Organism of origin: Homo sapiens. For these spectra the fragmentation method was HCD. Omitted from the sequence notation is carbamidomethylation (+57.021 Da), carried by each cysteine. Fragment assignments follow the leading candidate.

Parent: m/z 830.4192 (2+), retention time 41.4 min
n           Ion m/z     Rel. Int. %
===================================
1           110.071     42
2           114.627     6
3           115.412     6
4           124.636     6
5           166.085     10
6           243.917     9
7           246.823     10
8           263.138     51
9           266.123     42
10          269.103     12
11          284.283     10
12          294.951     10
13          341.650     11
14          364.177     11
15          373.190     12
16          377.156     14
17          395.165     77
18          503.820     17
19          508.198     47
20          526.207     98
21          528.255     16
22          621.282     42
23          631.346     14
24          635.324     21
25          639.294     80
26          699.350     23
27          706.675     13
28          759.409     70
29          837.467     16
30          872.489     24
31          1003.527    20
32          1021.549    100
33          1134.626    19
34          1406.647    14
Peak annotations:
m/z 166.085: y1 +F
m/z 263.138: y2 +P
m/z 528.255: y4 +HQ
m/z 837.467: y7 +PIV
m/z 1021.549: y9 +PS
m/z 1134.626: y10 +I
m/z 395.165: b3 +EQH
m/z 526.207: b4 +M
m/z 639.294: b5 +I
m/z 635.324: b11^2
m/z 699.350: b12^2 +Q
m/z 1003.527: y9-18
m/z 377.156: b3-18
m/z 508.198: b4-18
m/z 621.282: b5-18
m/z 266.123: int(QH)
m/z 110.071: imm. H
Match: EQHMIPSPIVHQPF
Probability: 0.99
Molecular formula: C76H114N20O20S; Precursor mass error: -0.0 ppm; Share of listed intensity explained: 74%; Residues whose order the peaks leave open: E1-H3, P6-S7, P8-V10